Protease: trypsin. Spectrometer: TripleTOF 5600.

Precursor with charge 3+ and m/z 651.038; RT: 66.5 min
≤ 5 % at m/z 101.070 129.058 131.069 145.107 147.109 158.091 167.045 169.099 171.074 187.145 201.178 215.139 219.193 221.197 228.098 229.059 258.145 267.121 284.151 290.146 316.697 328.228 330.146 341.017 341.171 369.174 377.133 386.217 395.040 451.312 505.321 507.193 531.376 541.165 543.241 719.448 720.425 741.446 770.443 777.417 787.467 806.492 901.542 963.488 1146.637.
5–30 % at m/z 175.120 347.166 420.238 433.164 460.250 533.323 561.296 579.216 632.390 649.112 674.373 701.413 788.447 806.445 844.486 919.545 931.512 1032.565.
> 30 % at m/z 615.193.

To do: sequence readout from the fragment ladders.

Precursor (3+) at m/z 651.038: neutral mass 1950.092 Da.

y series, C-terminal residue first, counted from water plus a proton (19.018):
y1 175.120: +156.102 = R
y2 290.146: +115.026 = D
y3 347.166: +57.020 = G
y4 460.250: +113.084 = L/I
y5 561.296: +101.046 = T
y6 674.373: +113.077 = L/I
y7 787.467: +113.094 = L/I
y8 844.486: +57.019 = G
y9 931.512: +87.026 = S
y10 1032.565: +101.053 = T
Remainder from the last y ion to MH+: 918.53 = a gap of unknown composition

b series, N-terminal residue first, counted from a proton (1.007):
b1 420.238: +419.231 = D with the terminal +304.21
b2 533.323: +113.085 = L/I
b3 632.390: +99.067 = V
b5 806.445: +174.055 = a gap consistent with S + S
b6 919.545: +113.100 = L/I

What the steps support is (itraq8)-DLV{174.055}LTSGLLTLGDR; they leave the rest open. Mass does not tell L from I, so L stands for either.

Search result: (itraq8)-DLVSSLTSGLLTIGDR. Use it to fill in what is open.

174.055 = SS (calculated 174.064)
The whole peptide comes to 1950.094 Da, against 1950.092 measured.

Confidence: 99%
Peak assignments:
ion	m/z
y(1) +R	175.120
y(2) +D	290.146
y(3) +G	347.166
y(4) +I	460.250
y(5) +T	561.296
y(6) +L	674.373
y(7) +L	787.467
y(8) +G	844.486
y(9) +S	931.512
y(10) +T	1032.565
b(1) +(itraq8)-D	420.238
b(2) +L	533.323
b(3) +V	632.390
b(5) +SS	806.445
b(6) +L	919.545
y(1)-17	158.091
y(7)-17	770.443
b(4)-18	701.413
b(5)-18	788.447
b(9)-18	1146.637
a(2)	505.321
internal LT-28	187.145
internal LT	215.139
internal SGL	258.145